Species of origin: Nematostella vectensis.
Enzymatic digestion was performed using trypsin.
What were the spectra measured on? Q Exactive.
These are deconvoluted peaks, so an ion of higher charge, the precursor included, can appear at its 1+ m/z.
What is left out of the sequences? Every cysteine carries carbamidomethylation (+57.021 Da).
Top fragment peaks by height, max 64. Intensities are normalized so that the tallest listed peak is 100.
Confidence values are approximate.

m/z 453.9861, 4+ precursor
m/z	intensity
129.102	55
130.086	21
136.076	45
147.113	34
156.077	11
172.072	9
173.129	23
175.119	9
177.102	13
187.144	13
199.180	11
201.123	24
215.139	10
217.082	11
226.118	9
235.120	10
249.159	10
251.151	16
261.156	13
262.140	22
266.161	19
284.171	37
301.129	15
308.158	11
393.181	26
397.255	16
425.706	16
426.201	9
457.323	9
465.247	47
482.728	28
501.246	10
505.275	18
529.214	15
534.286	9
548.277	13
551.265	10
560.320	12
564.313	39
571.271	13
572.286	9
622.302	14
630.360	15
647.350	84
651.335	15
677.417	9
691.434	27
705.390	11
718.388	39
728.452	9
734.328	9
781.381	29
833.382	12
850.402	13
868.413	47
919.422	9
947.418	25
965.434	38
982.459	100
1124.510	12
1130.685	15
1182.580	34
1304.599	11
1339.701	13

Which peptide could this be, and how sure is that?
KGHELSESNLASYLHK
Assignment confidence: 99%

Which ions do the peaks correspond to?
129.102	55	y1-H2O
130.086	21	y1-NH3
136.076	45	Imm-Y
147.113	34	y1
156.077	11	?
172.072	9	?
173.129	23	int(LS-CO)
175.119	9	?
177.102	13	?
187.144	13	?
199.180	11	?
201.123	24	int(LS)
215.139	10	?
217.082	11	int(SE)
226.118	9	?
235.120	10	?
249.159	10	?
251.151	16	int(LH)
261.156	13	?
262.140	22	?
266.161	19	y2-H2O
284.171	37	y2
301.129	15	?
308.158	11	?
393.181	26	?
397.255	16	y3
425.706	16	b8-H2O++
426.201	9	b8-NH3++
457.323	9	?
465.247	47	?
482.728	28	b9-H2O++
501.246	10	int(SYLH)
505.275	18	?
529.214	15	?
534.286	9	?
548.277	13	b10++
551.265	10	?
560.320	12	y4
564.313	39	?
571.271	13	?
572.286	9	?
622.302	14	?
630.360	15	?
647.350	84	y5
651.335	15	?
677.417	9	?
691.434	27	?
705.390	11	?
718.388	39	y6
728.452	9	?
734.328	9	?
781.381	29	b7
833.382	12	?
850.402	13	b8-H2O
868.413	47	b8
919.422	9	?
947.418	25	?
965.434	38	b9-NH3
982.459	100	b9
1124.510	12	?
1130.685	15	?
1182.580	34	?
1304.599	11	?
1339.701	13	?

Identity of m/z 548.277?
It is b10++ at m/z 548.277: the first 10 residues (KGHELSESNL), charge 2+.